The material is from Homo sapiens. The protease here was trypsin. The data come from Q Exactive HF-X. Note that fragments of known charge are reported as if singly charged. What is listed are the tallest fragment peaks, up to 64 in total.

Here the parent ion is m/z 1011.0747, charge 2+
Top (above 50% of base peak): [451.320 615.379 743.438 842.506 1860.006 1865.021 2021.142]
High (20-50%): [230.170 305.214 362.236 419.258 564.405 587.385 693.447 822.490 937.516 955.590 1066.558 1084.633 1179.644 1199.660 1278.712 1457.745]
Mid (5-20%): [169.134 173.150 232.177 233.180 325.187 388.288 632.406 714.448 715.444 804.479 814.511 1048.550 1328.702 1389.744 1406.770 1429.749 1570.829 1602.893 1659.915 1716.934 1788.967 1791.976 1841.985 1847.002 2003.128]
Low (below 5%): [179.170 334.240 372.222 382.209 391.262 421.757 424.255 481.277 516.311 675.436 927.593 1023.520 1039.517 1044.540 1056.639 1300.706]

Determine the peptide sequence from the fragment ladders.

In neutral form, the 2+ precursor at m/z 1011.0747 has a mass of 2020.135 Da.

From a start of water plus a proton (19.018), the y ions read from the C-terminal end:
y1 451.320: +432.302 = K(+304.21)
y2 564.405: +113.085 = L/I
y3 693.447: +129.042 = E
y4 822.490: +129.043 = E
y5 937.516: +115.026 = D
y6 1066.558: +129.042 = E
y7 1179.644: +113.086 = L/I
y8 1278.712: +99.068 = V
y9 1406.770: +128.058 = Q
y11 1602.893: +196.123 = a gap, perhaps P + V
y12 1659.915: +57.022 = G
Interval from the last y ion to the full peptide (MH+): 361.23 = G with the terminal +304.21

b series, reading in from the N-terminus, initial value a proton (1.007):
b1 362.236: +361.229 = G with the terminal +304.21
b2 419.258: +57.022 = G
b3 516.311: +97.053 = P
b4 615.379: +99.068 = V
b5 743.438: +128.059 = Q
b6 842.506: +99.068 = V
b7 955.590: +113.084 = L/I
b8 1084.633: +129.043 = E
b9 1199.660: +115.027 = D
b10 1328.702: +129.042 = E
b11 1457.745: +129.043 = E
b12 1570.829: +113.084 = L/I
Subtract the last b ion from the whole peptide (MH+, less water): 432.30 = K(+304.21)

The match is the peptide (tmtpro)-GGPVQVLEDEELK(tmtpro). Its calculated mass is 2020.134 Da. The ladders do not distinguish L from I.

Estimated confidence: confident, 99%
Peak annotations: b5 at 743.438; parent at 2021.142; y1 at 451.320; b6 at 842.506; b4 at 615.379; b9 at 1199.660; y7 at 1179.644; y4 at 822.490; b2 at 419.258; a4 at 587.385; y2 at 564.405; b7 at 955.590; b1 at 362.236; b11 at 1457.745; y5 at 937.516; b8 at 1084.633; cleaved tag at 305.214; y6 at 1066.558; y3 at 693.447; y8 at 1278.712; b10 at 1328.702; b12 at 1570.829; a6 at 814.511; a5 at 715.444; y9 at 1406.770; y12 at 1659.915; y6-H2O at 1048.550; y4-H2O at 804.479; int. PVQ at 325.187; y9-NH3 at 1389.744; y11 at 1602.893; a11 at 1429.749; a1 at 334.240; a2 at 391.262; a7 at 927.593; int. PVQV at 424.255; y3-H2O at 675.436; b3 at 516.311; a8 at 1056.639; a10 at 1300.706; int. GPVQ at 382.209